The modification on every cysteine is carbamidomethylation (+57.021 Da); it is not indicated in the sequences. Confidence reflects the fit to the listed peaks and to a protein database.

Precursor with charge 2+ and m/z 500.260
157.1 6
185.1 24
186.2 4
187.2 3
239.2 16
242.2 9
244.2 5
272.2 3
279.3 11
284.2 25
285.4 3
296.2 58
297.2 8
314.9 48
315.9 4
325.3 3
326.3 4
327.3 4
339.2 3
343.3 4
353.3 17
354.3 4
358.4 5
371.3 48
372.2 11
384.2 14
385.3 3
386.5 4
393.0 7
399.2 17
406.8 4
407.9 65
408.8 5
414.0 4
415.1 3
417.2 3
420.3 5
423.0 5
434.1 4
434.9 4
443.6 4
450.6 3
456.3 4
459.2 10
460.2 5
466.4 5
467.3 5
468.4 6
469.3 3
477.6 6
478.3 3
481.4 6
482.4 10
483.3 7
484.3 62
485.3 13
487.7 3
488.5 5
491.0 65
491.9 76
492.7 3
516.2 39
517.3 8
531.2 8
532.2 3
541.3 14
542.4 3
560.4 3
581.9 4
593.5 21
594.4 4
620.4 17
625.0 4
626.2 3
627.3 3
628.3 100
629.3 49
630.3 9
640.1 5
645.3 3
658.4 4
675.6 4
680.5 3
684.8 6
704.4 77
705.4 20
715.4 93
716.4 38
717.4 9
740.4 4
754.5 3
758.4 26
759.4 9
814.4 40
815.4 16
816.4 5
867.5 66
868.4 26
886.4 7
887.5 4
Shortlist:
#1 LKELGYYN: 99%
Elemental formula: C47H70N10O14 | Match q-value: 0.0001 | Source protein: Uncharacterized protein (A0A8W8N0B3) | Taxon: Magallana gigas | Order not shown by the fragments: none
Fragment ions:
b(2) 242.2
y(2) 296.2
a(3) 343.3
b(3)-H2O 353.3
b(3) 371.3
b(3) 13C 372.2
y(3) 459.2
b(4)-H2O 466.4
b(4) 484.3
b(4) 13C 485.3
p-H2O(2+) 491.0
y(4) 516.2
y(4) 13C 517.3
b(5) 541.3
b(5) 13C 542.4
y(5) 629.3
y(5) 13C 630.3
b(6) 704.4
b(6) 13C 705.4
y(6)-H2O 740.4
y(6) 758.4
y(6) 13C 759.4
b(7) 867.5
y(7) 886.4
y(7) 13C 887.5

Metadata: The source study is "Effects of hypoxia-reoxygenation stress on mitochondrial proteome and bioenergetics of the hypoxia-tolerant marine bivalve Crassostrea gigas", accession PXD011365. The sample under study is from Magallana gigas. Sample details: material: gill mitochondria; extract: phosphoprotein-enriched mitochondrial proteins. enzyme=trypsin. Expect fragment mass errors of up to 0.5 m/z.